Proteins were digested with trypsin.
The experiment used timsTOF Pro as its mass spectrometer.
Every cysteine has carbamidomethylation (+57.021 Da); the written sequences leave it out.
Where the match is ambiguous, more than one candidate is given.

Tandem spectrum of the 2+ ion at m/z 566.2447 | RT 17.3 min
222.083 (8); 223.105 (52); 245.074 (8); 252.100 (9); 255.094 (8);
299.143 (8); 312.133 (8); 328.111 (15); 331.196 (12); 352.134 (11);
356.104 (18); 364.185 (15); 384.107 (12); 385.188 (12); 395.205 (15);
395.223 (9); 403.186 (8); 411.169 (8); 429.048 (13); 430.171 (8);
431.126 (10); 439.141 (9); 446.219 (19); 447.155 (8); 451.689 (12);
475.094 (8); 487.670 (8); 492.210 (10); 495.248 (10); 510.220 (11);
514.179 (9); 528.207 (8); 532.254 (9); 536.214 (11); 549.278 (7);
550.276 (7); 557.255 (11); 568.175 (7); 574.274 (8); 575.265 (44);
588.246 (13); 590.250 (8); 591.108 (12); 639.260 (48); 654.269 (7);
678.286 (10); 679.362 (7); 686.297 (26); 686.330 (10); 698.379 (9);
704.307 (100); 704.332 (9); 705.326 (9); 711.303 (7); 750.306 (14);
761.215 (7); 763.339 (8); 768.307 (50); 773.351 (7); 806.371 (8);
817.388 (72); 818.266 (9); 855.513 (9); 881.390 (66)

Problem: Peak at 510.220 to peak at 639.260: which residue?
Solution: Observed difference: 129.040. Matching residue: glutamate (E). Residue mass: 129.043.

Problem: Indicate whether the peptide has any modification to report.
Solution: Yes, namely oxidation on M8.

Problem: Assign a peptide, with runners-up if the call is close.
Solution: SYLEEDTM(ox)K
Certainty: 99%

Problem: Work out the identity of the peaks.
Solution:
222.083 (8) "?"; 223.105 (52) "a2"; 245.074 (8) "?"; 252.100 (9) "?"; 255.094 (8) "?";
299.143 (8) "?"; 312.133 (8) "?"; 328.111 (15) "?"; 331.196 (12) "y3-64"; 352.134 (11) "?";
356.104 (18) "?"; 364.185 (15) "b3"; 384.107 (12) "?"; 385.188 (12) "?"; 395.205 (15) "?";
395.223 (9) "?"; 403.186 (8) "?"; 411.169 (8) "?"; 429.048 (13) "?"; 430.171 (8) "?";
431.126 (10) "?"; 439.141 (9) "?"; 446.219 (19) "?"; 447.155 (8) "?"; 451.689 (12) "?";
475.094 (8) "?"; 487.670 (8) "?"; 492.210 (10) "y4-18"; 495.248 (10) "?"; 510.220 (11) "y4";
514.179 (9) "?"; 528.207 (8) "?"; 532.254 (9) "?"; 536.214 (11) "?"; 549.278 (7) "?";
550.276 (7) "?"; 557.255 (11) "?"; 568.175 (7) "?"; 574.274 (8) "?"; 575.265 (44) "y5-64";
588.246 (13) "?"; 590.250 (8) "?"; 591.108 (12) "?"; 639.260 (48) "y5"; 654.269 (7) "?";
678.286 (10) "?"; 679.362 (7) "?"; 686.297 (26) "?"; 686.330 (10) "?"; 698.379 (9) "?";
704.307 (100) "y6-64"; 704.332 (9) "?"; 705.326 (9) "?"; 711.303 (7) "?"; 750.306 (14) "?";
761.215 (7) "?"; 763.339 (8) "?"; 768.307 (50) "y6"; 773.351 (7) "?"; 806.371 (8) "?";
817.388 (72) "y7-64"; 818.266 (9) "?"; 855.513 (9) "?"; 881.390 (66) "y7"